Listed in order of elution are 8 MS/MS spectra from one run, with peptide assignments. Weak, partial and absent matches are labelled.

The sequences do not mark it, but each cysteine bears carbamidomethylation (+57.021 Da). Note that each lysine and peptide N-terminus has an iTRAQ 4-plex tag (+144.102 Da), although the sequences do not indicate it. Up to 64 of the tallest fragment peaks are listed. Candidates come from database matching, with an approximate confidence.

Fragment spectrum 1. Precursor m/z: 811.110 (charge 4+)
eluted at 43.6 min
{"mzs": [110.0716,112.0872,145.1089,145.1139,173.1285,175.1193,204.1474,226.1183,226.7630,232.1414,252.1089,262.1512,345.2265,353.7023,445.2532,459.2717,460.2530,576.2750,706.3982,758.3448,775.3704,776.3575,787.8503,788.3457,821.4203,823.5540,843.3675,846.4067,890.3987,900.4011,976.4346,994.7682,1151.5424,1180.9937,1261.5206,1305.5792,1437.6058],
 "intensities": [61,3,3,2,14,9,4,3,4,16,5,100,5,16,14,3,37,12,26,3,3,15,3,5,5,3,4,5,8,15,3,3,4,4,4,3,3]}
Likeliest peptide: SLN(deam)GGSDAQESNHPQHNGDSNEDGKDSR (confidence 60%); or SLNGGSDAQESN(deam)HPQHNGDSNEDGKDSR (confidence 15%); or SLNGGSDAQESNHPQHNGDSNEDGKDSR picked at isotope +1 (confidence 5%)
A deamidated peptide is hard to tell from a heavier isotope of the unmodified one.
Fragment assignments (first sequence): [(175.1193, "y1"), (262.1512, "y2"), (706.3982, "y5"), (353.7023, "y5++"), (821.4203, "y6"), (1151.5424, "y9"), (576.2750, "y9++"), (787.8503, "y13++"), (900.4011, "y15++"), (232.1414, "b1"), (345.2265, "b2"), (460.2530, "b3"), (776.3575, "b7"), (1305.5792, "b12"), (843.3675, "y14-NH3++"), (758.3448, "b7-H2O"), (204.1474, "a1"), (226.1183, "int. PQ"), (252.1089, "int. NH"), (445.2532, "int. DGK"), (110.0716, "immonium H"), (112.0872, "immonium R-NH3"), (145.1089, "cleaved tag"), (788.3457, "y13++ isotope")]

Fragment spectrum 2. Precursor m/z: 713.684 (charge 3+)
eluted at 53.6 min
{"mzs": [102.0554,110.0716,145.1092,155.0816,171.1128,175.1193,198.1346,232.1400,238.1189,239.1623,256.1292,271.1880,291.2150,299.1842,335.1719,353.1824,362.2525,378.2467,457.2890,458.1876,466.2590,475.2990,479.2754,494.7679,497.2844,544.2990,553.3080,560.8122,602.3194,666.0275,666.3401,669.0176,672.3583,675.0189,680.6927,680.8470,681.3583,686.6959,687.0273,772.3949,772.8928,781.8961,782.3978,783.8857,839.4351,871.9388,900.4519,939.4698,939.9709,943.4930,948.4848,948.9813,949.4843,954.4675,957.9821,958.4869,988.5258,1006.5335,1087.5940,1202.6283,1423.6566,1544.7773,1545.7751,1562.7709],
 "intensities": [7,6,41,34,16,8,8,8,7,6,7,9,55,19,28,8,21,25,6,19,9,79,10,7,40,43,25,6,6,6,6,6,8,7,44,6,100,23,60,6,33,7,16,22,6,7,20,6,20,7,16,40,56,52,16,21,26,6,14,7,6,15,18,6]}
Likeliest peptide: PGPTPSGT(ph)N(deam)VGSSGRSPSK (confidence 70%); or PGPTPSGTNVGSSGRS(ph)PSK picked at isotope +1 (confidence 15%)
Fragment assignments (first sequence): [(291.2150, "y1"), (378.2467, "y2"), (475.2990, "y3"), (1006.5335, "y9"), (553.3080, "y10++"), (299.1842, "b2"), (497.2844, "b4"), (457.2890, "y3-H2O"), (466.2590, "y8-H2O++"), (988.5258, "y9-H2O"), (494.7679, "y9-H2O++"), (1087.5940, "y10-H2O"), (544.2990, "y10-H2O++"), (1202.6283, "y11-H2O"), (680.8470, "y13-H3PO4++"), (1544.7773, "y15-H3PO4"), (772.8928, "y15-H3PO4++"), (871.9388, "y17-H3PO4++"), (900.4519, "y18-H3PO4++"), (479.2754, "b4-H2O"), (783.8857, "b16-H3PO4++"), (271.1880, "a2"), (155.0816, "int. GP"), (238.1189, "int. GPT-H2O"), (256.1292, "int. GPT"), (353.1824, "int. GPTP"), (145.1092, "cleaved tag"), (1545.7751, "y15-H3PO4 isotope")]

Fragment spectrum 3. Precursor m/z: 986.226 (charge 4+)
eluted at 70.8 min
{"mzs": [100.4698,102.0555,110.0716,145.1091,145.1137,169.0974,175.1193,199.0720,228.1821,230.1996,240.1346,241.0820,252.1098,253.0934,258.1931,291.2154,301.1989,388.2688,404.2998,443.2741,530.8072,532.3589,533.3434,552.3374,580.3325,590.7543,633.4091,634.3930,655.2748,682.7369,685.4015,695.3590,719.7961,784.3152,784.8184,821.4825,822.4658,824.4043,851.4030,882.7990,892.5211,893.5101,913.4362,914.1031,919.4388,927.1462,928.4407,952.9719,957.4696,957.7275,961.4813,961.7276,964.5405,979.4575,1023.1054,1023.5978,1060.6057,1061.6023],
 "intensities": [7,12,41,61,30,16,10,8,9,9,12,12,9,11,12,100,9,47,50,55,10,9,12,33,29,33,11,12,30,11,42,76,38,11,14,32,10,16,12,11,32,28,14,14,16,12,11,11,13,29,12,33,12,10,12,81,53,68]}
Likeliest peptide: LANHDEGS(ph)DDEEEETPKKQN(deam)TPAASTTQLK picked at isotope +1 (confidence 40%); or LANHDEGS(ph)DDEEEETPKKQNTPAASTTQLK picked at isotope +2 (confidence 20%); or LANHDEGS(ph)DDEEEETPKKQNTPAASTTQ(deam)LK picked at isotope +1 (confidence 15%); or LANHDEGS(ph)DDEEEETPKKQ(deam)NTPAASTTQLK picked at isotope +1 (confidence 10%)
A deamidated peptide is hard to tell from a heavier isotope of the unmodified one.
Fragment assignments (first sequence): [(291.2154, "y1"), (404.2998, "y2"), (532.3589, "y3"), (633.4091, "y4"), (821.4825, "y6"), (892.5211, "y7"), (1060.6057, "y9"), (530.8072, "y9++"), (1023.5978, "y15++"), (682.7369, "y15+++"), (258.1931, "b1"), (443.2741, "b3"), (580.3325, "b4"), (695.3590, "b5"), (824.4043, "b6"), (590.7543, "b10-H3PO4++"), (655.2748, "b11-H3PO4++"), (719.7961, "b12-H3PO4++"), (784.3152, "b13-H3PO4++"), (230.1996, "a1"), (552.3374, "a4"), (961.4813, "prec-H3PO4++++"), (169.0974, "int. PA"), (240.1346, "int. PAA"), (252.1098, "int. NH"), (253.0934, "int. HD"), (102.0555, "immonium E"), (110.0716, "immonium H"), (145.1091, "cleaved tag"), (784.8184, "b13-H3PO4++ isotope"), (961.7276, "prec-H3PO4++++ isotope"), (1061.6023, "y9 isotope")]

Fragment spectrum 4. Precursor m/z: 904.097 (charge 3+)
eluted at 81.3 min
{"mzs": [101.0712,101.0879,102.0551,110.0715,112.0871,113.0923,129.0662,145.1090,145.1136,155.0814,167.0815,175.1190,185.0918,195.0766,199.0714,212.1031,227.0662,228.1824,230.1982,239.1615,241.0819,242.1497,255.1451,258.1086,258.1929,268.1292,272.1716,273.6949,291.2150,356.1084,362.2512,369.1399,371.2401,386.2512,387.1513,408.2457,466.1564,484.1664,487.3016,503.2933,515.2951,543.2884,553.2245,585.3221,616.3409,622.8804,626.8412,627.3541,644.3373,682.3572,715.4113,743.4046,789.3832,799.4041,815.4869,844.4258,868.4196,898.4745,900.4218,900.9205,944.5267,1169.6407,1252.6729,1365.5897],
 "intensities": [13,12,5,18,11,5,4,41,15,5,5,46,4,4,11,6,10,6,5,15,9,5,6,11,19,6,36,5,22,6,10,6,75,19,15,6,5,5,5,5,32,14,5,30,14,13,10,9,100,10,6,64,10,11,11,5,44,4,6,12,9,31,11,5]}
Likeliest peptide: LQEEVPS(ph)EEQM(ox)PQEKGDVPR picked at isotope +1 (confidence 98%)
Modified residues: phosphorylation on S7 and oxidation on M11
Formula: C105[13C]6H182N29[15N]2O43PS
Fragment assignments: [(175.1190, "y1"), (272.1716, "y2"), (371.2401, "y3"), (543.2884, "y5"), (815.4869, "y6"), (408.2457, "y6++"), (944.5267, "y7"), (1169.6407, "y9"), (585.3221, "y9++"), (258.1929, "b1"), (386.2512, "b2"), (515.2951, "b3"), (644.3373, "b4"), (743.4046, "b5"), (255.1451, "y2-NH3"), (1252.6729, "y10-CH4SO"), (230.1982, "a1"), (487.3016, "a3"), (616.3409, "a4"), (715.4113, "a5"), (258.1086, "int. QE"), (369.1399, "int. QEE-H2O"), (387.1513, "int. QEE"), (627.3541, "int. PQEK"), (799.4041, "int. PQEKGD"), (101.0712, "immonium Q"), (102.0551, "immonium E"), (112.0871, "immonium R-NH3"), (145.1090, "cleaved tag")]

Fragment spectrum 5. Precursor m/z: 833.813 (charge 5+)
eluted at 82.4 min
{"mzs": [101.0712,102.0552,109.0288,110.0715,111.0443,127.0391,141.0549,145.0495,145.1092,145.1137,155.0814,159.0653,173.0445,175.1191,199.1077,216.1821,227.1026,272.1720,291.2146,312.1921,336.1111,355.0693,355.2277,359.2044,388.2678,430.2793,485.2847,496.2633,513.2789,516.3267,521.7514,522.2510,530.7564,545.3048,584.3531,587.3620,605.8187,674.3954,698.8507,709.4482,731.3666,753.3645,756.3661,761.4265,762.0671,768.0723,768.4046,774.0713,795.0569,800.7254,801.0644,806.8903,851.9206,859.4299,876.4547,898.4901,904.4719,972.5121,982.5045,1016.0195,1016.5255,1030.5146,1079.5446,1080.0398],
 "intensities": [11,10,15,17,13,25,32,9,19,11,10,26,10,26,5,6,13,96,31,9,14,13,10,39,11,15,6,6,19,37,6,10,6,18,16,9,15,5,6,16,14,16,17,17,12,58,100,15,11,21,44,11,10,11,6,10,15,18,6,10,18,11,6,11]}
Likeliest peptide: VSVN(deam)GEQNSASPDKVPEEQGPLTNGEPSQHSSAPQK picked at isotope +2 (confidence 90%)
Modified residues: deamidation on N4
Formula: C166[13C]9H280N49[15N]3O65
Fragment assignments: [(291.2146, "y1"), (516.3267, "y3"), (587.3620, "y4"), (674.3954, "y5"), (761.4265, "y6"), (898.4901, "y7"), (605.8187, "y10++"), (698.8507, "y12++"), (982.5045, "y25+++"), (430.2793, "b3"), (545.3048, "b4"), (731.3666, "b6"), (859.4299, "b7"), (851.9206, "b14++"), (216.1821, "a1"), (101.0712, "immonium Q"), (102.0552, "immonium E"), (110.0715, "immonium H"), (145.1092, "cleaved tag")]

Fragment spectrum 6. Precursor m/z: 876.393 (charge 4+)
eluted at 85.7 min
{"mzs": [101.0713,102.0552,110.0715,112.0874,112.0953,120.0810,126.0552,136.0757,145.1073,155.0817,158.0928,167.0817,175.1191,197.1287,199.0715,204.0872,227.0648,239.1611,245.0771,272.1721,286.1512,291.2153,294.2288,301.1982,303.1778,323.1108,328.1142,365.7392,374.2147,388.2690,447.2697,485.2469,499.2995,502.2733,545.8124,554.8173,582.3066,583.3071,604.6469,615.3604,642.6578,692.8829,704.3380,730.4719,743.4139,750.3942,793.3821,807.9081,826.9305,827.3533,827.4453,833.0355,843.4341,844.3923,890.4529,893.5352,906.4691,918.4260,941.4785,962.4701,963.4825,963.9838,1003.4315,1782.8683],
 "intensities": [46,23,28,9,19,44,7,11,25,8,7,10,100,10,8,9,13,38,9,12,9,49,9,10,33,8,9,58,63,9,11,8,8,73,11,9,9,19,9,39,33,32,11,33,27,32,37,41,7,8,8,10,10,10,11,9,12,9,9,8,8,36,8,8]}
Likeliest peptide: TQWKRPSPDDDLT(ph)DEDNDDM(ox)QLQAQR picked at isotope +1 (confidence 85%)
Modified residues: phosphorylation on T13 and oxidation on M20
Formula: C135[13C]6H222N41[15N]2O57PS
Fragment assignments: [(175.1191, "y1"), (303.1778, "y2"), (502.2733, "y4"), (615.3604, "y5"), (743.4139, "y6"), (890.4529, "y7"), (374.2147, "b2"), (692.8829, "b9++"), (750.3942, "b10++"), (807.9081, "b11++"), (833.0355, "b18+++"), (158.0928, "y1-NH3"), (286.1512, "y2-NH3"), (485.2469, "y4-NH3"), (941.4785, "y8-CH4SO"), (963.4825, "b14-H3PO4++"), (328.1142, "int. PDD"), (101.0713, "immonium Q"), (102.0552, "immonium E"), (112.0874, "immonium R-NH3"), (963.9838, "b14-H3PO4++ isotope")]

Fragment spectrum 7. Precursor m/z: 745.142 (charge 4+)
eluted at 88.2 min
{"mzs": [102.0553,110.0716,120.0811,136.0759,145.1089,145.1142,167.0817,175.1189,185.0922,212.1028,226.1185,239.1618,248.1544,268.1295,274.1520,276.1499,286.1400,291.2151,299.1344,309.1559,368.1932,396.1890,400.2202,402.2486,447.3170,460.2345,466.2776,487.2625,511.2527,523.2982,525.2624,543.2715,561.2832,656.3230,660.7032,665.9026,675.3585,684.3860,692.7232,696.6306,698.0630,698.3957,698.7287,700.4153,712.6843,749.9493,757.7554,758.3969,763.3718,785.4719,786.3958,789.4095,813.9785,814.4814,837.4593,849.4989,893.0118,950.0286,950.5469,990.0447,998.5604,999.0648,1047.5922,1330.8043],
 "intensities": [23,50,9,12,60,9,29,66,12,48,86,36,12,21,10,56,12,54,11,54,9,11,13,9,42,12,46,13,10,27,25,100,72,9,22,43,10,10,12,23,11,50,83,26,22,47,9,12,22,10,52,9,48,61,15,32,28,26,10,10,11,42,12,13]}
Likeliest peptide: MPSTPQPPNSAGAVS(ph)PTGIKNEKR picked at isotope +1 (confidence 99%)
Modified residues: phosphorylation on S15
Formula: C116[13C]9H211N35[15N]3O41PS
Fragment assignments: [(175.1189, "y1"), (447.3170, "y2"), (1330.8043, "y9"), (665.9026, "y9++"), (276.1499, "b1"), (460.2345, "b3"), (561.2832, "b4"), (786.3958, "b6"), (700.4153, "y10-H3PO4++"), (749.9493, "y11-H3PO4++"), (785.4719, "y12-H3PO4++"), (813.9785, "y13-H3PO4++"), (849.4989, "y14-H3PO4++"), (893.0118, "y15-H3PO4++"), (950.0286, "y16-H3PO4++"), (998.5604, "y17-H3PO4++"), (543.2715, "b4-H2O"), (248.1544, "a1"), (758.3969, "a6"), (268.1295, "int. PST-H2O"), (286.1400, "int. PST"), (299.1344, "int. PNS"), (309.1559, "int. PPN"), (396.1890, "int. PPNS"), (511.2527, "int. PSTPQ"), (102.0553, "immonium E"), (145.1089, "cleaved tag"), (814.4814, "y13-H3PO4++ isotope"), (999.0648, "y17-H3PO4++ isotope")]

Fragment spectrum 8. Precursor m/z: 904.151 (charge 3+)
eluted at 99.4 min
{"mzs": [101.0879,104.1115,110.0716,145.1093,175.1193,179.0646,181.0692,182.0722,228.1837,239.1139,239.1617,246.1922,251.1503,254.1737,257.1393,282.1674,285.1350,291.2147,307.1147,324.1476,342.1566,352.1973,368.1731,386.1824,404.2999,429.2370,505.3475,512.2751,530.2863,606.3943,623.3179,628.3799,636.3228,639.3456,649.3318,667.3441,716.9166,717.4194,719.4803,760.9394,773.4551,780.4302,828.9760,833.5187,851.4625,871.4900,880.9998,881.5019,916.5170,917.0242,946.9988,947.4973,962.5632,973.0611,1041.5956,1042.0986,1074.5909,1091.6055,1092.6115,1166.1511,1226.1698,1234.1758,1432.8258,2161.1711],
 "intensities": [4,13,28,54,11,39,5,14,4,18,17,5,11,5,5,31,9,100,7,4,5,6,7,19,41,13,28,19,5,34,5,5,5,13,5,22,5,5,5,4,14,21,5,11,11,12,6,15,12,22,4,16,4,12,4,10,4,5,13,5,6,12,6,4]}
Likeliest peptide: HFTHLASQLS(ph)KEENITTLK picked at isotope +1 (confidence 95%)
Modified residues: phosphorylation on S10
Formula: C109[13C]9H194N30[15N]3O37P
Fragment assignments: [(291.2147, "y1"), (404.2999, "y2"), (505.3475, "y3"), (606.3943, "y4"), (719.4803, "y5"), (833.5187, "y6"), (962.5632, "y7"), (1091.6055, "y8"), (282.1674, "b1"), (429.2370, "b2"), (530.2863, "b3"), (667.3441, "b4"), (780.4302, "b5"), (851.4625, "b6"), (1074.5909, "y8-NH3"), (1432.8258, "y10-H3PO4"), (716.9166, "y10-H3PO4++"), (773.4551, "y11-H3PO4++"), (880.9998, "y13-H3PO4++"), (916.5170, "y14-H3PO4++"), (973.0611, "y15-H3PO4++"), (1041.5956, "y16-H3PO4++"), (512.2751, "b3-H2O"), (649.3318, "b4-H2O"), (760.9394, "b11-H3PO4++"), (946.9988, "b14-H3PO4++"), (254.1737, "a1"), (639.3456, "a4"), (239.1139, "int. TH"), (251.1503, "int. HL"), (352.1973, "int. THL"), (368.1731, "int. FTH-H2O"), (386.1824, "int. FTH"), (110.0716, "immonium H"), (145.1093, "cleaved tag"), (717.4194, "y10-H3PO4++ isotope"), (881.5019, "y13-H3PO4++ isotope"), (917.0242, "y14-H3PO4++ isotope"), (947.4973, "b14-H3PO4++ isotope"), (1042.0986, "y16-H3PO4++ isotope"), (1092.6115, "y8 isotope")]

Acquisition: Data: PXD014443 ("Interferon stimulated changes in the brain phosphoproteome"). Species of origin: Mus musculus. Experimental condition: material: primary astrocytes; extract: singly phosphorylated peptides; fraction: 2. Digest: trypsin. The instrument was Q Exactive.